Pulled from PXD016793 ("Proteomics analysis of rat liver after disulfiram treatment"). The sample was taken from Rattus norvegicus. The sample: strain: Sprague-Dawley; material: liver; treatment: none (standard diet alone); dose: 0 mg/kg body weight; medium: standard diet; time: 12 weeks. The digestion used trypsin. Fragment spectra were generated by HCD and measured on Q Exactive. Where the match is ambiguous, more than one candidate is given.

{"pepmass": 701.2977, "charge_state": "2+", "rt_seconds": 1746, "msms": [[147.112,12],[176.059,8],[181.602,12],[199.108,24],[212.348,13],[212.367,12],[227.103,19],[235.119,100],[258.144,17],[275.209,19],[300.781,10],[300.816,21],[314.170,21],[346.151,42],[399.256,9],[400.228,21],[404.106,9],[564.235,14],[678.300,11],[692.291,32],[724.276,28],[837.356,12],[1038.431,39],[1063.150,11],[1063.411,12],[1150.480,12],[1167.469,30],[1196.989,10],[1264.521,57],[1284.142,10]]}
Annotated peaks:
235.119,b2
1264.521,y10
346.151,b3-H2O
1038.431,y8
692.291,prec-H2O^2
1167.469,y9
724.276,y5
199.108,internal PE-CO
227.103,internal PE
258.144,y2-H2O
564.235,y4
147.112,y1
837.356,y6
Shortlist: {"HPESNLC[Carbamidomethyl]C[Carbamidomethyl]QT[Formyl]K": "strong, 90%"}
PTMs: carbamidomethylation on C7, carbamidomethylation on C8 and formylation on T10
Mass error: -0.3 ppm
Share of listed intensity explained: 66%
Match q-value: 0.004
Measured neutral mass: 1400.581 Da
Order not fixed by the main ion series: S4-N5, C8-T10